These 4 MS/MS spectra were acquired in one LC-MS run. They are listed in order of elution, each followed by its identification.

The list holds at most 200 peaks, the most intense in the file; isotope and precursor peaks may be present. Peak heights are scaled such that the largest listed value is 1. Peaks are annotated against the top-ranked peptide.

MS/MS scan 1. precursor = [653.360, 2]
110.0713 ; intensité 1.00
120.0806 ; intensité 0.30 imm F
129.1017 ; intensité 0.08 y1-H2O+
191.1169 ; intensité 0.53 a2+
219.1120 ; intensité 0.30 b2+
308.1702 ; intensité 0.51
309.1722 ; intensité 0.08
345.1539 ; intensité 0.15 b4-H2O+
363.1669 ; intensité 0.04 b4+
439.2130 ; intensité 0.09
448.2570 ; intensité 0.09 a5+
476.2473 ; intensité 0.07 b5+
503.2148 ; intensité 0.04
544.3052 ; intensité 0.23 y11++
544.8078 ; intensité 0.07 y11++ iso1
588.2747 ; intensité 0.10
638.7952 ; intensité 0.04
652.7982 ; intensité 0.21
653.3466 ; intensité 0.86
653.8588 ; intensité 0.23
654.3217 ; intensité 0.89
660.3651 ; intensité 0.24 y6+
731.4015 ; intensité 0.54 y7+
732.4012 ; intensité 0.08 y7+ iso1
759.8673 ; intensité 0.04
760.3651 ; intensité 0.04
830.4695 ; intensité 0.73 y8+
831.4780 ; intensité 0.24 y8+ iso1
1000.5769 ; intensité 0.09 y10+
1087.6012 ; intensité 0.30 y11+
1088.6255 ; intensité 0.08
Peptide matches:
  AFSGIVAGNVKDK (confident, 99%)
Modified residues: none
Theoretical neutral mass: 1304.7089 Da
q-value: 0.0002

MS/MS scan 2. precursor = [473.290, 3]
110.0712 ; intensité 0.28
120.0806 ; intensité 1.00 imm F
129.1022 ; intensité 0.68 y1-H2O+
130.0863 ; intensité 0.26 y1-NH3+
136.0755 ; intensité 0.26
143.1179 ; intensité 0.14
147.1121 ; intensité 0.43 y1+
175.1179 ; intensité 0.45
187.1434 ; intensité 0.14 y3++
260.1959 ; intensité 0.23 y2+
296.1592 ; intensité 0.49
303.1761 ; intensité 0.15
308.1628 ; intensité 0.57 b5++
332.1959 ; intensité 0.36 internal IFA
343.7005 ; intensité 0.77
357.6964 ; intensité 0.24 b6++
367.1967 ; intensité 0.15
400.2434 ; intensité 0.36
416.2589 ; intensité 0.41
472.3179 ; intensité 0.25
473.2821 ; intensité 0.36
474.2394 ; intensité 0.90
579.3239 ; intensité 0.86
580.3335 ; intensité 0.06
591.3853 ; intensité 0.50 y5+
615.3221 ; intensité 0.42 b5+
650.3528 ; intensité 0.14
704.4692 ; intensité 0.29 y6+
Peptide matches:
  SRKQDVIFALLK (confident, 99%)
Modified residues: none
Theoretical neutral mass: 1416.8453 Da
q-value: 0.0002

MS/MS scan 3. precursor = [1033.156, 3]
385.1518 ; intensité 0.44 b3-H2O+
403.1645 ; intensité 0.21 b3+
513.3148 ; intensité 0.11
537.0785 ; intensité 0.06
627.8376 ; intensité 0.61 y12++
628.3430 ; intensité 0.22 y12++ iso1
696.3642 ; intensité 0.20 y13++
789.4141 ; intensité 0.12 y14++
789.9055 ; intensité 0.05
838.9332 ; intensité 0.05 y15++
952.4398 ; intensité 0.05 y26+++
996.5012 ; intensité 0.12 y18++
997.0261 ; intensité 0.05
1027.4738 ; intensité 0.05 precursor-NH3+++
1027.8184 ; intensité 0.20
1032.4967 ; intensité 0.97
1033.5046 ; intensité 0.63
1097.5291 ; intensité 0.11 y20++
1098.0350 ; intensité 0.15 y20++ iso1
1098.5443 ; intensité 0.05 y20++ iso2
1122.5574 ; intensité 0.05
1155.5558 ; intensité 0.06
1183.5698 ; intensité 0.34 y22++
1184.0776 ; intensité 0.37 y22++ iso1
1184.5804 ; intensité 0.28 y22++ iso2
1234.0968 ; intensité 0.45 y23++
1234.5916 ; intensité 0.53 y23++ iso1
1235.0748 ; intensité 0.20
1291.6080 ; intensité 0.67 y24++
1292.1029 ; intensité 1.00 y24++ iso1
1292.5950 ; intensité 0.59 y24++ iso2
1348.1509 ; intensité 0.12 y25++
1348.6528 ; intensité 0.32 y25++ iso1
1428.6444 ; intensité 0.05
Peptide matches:
  ELC(+57.02)IDTGDSDDTVVWHPGNRPLMGVTGR (fairly confident, 90%)
Modified residues: carbamidomethylation on C3
Theoretical neutral mass: 3096.4393 Da
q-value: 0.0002

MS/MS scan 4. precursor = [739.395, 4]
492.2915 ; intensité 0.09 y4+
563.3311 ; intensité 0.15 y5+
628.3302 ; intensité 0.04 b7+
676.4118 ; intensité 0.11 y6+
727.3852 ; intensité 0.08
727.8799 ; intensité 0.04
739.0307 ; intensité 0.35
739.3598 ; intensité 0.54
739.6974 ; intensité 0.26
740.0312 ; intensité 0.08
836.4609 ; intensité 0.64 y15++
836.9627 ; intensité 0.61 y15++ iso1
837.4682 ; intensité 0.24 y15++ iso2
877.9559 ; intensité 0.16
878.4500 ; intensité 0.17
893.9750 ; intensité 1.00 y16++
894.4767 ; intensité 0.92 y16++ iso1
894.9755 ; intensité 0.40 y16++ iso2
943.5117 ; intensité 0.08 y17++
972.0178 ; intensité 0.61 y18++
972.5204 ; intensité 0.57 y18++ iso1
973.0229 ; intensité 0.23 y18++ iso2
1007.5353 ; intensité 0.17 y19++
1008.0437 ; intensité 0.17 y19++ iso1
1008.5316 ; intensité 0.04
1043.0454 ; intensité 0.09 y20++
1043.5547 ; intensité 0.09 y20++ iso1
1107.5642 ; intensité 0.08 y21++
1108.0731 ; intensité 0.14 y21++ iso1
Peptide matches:
  GLLDSAAIEAAGVDGSLRPEQLDLAAFVR (fairly confident, 90%)
Modified residues: none
Theoretical neutral mass: 2953.5509 Da
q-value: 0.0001

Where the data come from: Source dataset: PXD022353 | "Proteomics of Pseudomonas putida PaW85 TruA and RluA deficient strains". The sample was sourced from Pseudomonas putida KT2440. Sample details: strain: PaW85 (KT2440 isogenic); material: whole cells; genotype: rluA deletion; medium: M9 glucose + casamino acids; time: mid-log phase. Enzyme used for proteolysis: trypsin. Data acquired on LTQ Orbitrap XL.